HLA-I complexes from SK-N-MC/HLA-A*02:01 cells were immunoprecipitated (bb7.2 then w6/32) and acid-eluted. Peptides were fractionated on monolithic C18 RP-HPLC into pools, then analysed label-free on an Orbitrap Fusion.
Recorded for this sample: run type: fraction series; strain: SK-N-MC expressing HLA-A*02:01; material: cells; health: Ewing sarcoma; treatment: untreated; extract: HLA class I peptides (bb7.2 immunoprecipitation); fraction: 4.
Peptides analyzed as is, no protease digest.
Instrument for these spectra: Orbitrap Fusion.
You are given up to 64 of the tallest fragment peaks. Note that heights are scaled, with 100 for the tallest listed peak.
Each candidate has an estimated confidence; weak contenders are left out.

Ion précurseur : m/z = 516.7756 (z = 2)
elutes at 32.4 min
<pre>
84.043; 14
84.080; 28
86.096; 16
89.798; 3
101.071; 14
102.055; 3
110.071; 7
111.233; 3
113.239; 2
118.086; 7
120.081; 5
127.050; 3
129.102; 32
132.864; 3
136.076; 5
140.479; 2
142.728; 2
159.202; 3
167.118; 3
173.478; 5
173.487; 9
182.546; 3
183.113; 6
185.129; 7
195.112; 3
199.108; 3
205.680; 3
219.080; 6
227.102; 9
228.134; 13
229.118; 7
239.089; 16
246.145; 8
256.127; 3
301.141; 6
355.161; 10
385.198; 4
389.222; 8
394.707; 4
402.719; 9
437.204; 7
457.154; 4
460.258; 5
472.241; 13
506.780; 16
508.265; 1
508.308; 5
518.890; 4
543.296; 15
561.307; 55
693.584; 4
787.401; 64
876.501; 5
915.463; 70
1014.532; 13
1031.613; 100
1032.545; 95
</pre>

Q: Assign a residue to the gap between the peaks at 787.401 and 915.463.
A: That is a gap of 128.062, so it matches glutamine (Q) (residue mass 128.059).

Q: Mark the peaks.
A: 118.086 [y1] | 246.145 [y2] | 472.241 [y4] | 389.222 [b3] | 460.258 [b4] | 561.307 [b5] | 787.401 [b7] | 915.463 [b8] | 228.134 [y2-H2O] | 229.118 [y2-NH3] | 543.296 [b5-H2O] | 385.198 [b7-H2O^2+] | 508.265 [p-NH3^2+] | 1032.545 [p] | 355.161 [internal PEQ] | 84.043 [imm(E-H2O)] | 84.080 [imm(K-NH3)] | 86.096 [imm(L/I)] | 101.071 [imm(Q)] | 102.055 [imm(E)]

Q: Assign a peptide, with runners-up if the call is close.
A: KIM(ox)ATPEQV
Match probability: 0.99
Lower-ranked matches: none close

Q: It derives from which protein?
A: X-ray repair cross-complementing protein 6 (XRCC6, P12956), residues 451 to 459.